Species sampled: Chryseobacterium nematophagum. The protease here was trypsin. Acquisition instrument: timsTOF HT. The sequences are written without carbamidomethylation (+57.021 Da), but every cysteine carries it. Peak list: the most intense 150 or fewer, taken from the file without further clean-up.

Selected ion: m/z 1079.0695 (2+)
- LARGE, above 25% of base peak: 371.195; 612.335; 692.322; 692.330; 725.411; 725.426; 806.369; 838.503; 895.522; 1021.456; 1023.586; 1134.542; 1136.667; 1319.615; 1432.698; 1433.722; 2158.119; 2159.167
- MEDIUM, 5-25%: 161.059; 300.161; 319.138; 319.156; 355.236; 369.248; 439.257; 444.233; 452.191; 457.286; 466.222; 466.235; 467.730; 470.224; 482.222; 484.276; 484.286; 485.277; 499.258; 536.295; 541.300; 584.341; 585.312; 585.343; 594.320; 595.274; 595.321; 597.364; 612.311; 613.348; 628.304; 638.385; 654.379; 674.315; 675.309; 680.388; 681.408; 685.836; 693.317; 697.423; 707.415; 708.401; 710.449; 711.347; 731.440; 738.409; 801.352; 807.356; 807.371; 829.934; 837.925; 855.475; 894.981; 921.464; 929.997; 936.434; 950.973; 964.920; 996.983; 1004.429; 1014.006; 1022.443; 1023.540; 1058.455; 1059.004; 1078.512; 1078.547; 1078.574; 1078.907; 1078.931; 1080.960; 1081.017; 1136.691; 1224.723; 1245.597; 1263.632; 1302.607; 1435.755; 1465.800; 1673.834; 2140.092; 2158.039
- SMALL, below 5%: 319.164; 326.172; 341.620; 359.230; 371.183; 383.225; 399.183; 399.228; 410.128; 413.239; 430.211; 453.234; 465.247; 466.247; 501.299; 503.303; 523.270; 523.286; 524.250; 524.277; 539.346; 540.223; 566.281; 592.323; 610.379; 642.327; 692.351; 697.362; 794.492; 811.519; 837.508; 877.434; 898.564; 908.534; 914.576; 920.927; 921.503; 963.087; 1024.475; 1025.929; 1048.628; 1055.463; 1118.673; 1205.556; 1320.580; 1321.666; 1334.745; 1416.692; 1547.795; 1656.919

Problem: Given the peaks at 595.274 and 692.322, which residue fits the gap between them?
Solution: It works out to 97.048, which fits proline (P) (residue mass 97.053).

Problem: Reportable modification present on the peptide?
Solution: Yes, the following: deamidation on N18.

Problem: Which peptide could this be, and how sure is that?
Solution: DAIALQILGQISQNPEFN(deam)GK
Posterior probability: 0.90

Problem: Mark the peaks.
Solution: 300.161 b3, 319.156 y3, 355.236 internal-LQI, 369.248 internal-AIAL, 371.195 b4, 466.235 y4, 484.276 b5, 584.341 a6, 585.343 a6+i, 594.320 b6-H2O, 595.274 y5, 595.321 b6-H2O+i, 612.335 b6, 674.315 y6-H2O, 675.309 y6-NH3, 692.322 y6, 697.423 a7, 707.415 b7-H2O, 708.401 b7-NH3, 725.426 b7, 806.369 y7, 807.371 y7+i, 838.503 b8, 895.522 b9, 1004.429 y9-NH3, 1021.456 y9, 1023.586 b10, 1118.673 b11-H2O, 1134.542 y10, 1136.667 b11, 1245.597 y11-NH3, 1302.607 y12-NH3, 1319.615 y12, 1334.745 b13-NH3, 1432.698 y13, 1465.800 b14, 1673.834 y15